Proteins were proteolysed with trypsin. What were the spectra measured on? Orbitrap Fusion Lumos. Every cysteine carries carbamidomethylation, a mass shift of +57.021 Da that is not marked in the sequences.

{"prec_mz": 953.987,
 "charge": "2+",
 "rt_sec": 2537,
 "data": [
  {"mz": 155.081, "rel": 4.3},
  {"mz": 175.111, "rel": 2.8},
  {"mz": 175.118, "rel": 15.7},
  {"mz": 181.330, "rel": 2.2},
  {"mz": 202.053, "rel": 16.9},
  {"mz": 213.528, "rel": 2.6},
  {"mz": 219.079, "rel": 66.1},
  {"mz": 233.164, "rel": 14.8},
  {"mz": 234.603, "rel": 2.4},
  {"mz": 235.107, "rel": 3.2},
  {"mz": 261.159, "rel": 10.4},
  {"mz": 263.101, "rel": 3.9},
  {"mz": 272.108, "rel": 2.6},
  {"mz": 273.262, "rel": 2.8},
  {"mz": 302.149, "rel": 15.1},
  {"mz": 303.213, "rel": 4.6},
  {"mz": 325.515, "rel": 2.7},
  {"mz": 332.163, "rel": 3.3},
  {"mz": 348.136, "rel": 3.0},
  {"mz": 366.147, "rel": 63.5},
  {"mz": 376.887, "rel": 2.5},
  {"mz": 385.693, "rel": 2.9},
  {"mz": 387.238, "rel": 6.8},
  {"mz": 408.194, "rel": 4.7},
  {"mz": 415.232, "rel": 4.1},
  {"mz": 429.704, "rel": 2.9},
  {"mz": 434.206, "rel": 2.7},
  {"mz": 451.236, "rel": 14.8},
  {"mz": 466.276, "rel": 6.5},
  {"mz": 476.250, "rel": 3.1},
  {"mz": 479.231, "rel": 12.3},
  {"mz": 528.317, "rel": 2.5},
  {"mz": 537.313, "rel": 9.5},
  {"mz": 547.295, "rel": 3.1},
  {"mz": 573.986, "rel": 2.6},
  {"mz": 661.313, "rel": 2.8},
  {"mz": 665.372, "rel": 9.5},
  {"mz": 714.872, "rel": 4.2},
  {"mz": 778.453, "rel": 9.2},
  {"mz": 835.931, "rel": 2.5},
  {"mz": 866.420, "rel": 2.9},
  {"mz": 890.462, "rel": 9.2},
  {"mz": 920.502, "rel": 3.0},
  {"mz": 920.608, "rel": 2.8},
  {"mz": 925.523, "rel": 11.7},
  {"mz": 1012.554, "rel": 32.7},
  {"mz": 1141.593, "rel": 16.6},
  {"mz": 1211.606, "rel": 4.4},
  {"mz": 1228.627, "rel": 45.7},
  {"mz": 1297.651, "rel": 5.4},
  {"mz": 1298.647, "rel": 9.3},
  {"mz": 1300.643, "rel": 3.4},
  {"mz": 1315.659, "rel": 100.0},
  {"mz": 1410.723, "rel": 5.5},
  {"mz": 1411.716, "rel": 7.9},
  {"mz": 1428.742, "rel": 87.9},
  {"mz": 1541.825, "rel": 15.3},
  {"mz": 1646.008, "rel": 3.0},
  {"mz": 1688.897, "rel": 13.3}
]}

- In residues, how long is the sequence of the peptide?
  Number of residues: 16.

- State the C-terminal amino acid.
  Arginine [R].

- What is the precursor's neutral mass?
  1905.959 Da, which is the difference m/z − 1.00728 multiplied by 2.

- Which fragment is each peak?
  175.118 = y1, 303.213 = y2, 466.276 = y3, 537.313 = y4, 665.372 = y5, 778.453 = y6, 925.523 = y7, 1012.554 = y8, 1141.593 = y9, 1228.627 = y10, 1315.659 = y11, 1428.742 = y12, 714.872 = y12^2, 1541.825 = y13, 1688.897 = y14, 219.079 = b2, 366.147 = b3, 479.231 = b4, 1211.606 = y10-17, 1297.651 = y11-18, 1410.723 = y12-18, 1411.716 = y12-17, 155.081 = b2-64, 302.149 = b3-64, 348.136 = b3-18, 415.232 = b4-64, 528.317 = b5-64, 451.236 = a4, 233.164 = int. FI-28, 235.107 = int. SF, 261.159 = int. FI, 408.194 = int. M[+15.9949]FI, 476.250 = int. SFLQ

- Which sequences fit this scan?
  AM[+15.9949]FILSSESFLQAYKR (confident, 99%)

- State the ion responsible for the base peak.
  Ion y11 is the peak at m/z 1315.659: the last 11 residues (SSESFLQAYKR), charge 1+.

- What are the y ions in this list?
  y1, y2, y3, y4, y5, y6, y7, y8, y9, y10, y11, y12, y13 and y14.

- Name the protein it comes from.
  Peptidase subfamily M23B-like protein (Fjoh_1067, A5FL26), residues 125 to 140.